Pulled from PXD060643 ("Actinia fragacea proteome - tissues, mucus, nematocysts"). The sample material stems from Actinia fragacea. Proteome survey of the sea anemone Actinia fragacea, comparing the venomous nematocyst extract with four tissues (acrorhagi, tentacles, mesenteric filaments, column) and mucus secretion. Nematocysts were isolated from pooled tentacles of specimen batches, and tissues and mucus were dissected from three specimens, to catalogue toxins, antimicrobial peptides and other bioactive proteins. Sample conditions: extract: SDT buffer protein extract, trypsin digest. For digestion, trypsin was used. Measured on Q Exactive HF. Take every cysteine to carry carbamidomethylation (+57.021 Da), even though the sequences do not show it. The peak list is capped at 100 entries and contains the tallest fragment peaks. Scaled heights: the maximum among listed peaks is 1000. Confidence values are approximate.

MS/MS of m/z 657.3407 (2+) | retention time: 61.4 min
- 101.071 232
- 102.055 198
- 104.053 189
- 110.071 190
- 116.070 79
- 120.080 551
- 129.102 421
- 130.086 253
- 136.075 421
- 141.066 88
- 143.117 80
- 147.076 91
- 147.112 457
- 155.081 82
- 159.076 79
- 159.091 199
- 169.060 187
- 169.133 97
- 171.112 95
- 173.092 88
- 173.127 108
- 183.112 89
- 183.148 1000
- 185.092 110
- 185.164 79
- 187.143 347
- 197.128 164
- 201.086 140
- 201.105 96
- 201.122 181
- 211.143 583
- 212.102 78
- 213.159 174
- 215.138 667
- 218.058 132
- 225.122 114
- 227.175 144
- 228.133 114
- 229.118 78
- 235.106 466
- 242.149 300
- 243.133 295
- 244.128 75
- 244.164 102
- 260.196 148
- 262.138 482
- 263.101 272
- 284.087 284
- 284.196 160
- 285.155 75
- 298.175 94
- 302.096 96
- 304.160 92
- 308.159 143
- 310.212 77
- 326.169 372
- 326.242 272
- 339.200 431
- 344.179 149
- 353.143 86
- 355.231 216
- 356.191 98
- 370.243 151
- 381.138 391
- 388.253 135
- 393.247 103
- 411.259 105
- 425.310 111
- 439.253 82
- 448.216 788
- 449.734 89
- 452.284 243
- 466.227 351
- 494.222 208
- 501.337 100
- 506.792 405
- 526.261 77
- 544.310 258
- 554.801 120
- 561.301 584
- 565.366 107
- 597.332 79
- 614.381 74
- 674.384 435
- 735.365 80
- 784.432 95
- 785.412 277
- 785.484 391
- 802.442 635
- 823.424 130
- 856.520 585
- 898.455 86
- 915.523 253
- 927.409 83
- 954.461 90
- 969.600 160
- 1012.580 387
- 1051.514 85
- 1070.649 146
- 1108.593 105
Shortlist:
1. EGDPIQIIWDK: 0.99
Explained intensity: 41% | Backbone bonds with an ion: 8 of 10 | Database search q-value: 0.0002 | Precursor neutral mass: 1312.667 Da | Cleavage: one end was not made by the enzyme | Stretches of unproven order: E1-D3
Marked peaks: 448.22 = y3; 802.44 = y6; 561.30 = y4; 262.14 = y2; 147.11 = y1; 674.38 = y5; 339.20 = internal PIQ; 129.10 = y1-H2O; 506.79 = y8++; 381.14 = b4-H2O; 1012.58 = y8; 326.17 = internal DPI; 284.09 = b3-H2O; 785.41 = y6-NH3; 130.09 = y1-NH3; 915.52 = y7; 452.28 = internal PIQI; 101.07 = Imm-Q; 355.23 = internal IQI; 494.22 = b5-H2O; 159.09 = Imm-W; 102.06 = a1; 169.06 = b2-H2O; 565.37 = internal PIQII; 302.10 = b3; 784.43 = y6-H2O; 735.37 = b7-H2O; 159.08 = a2; 244.13 = y2-H2O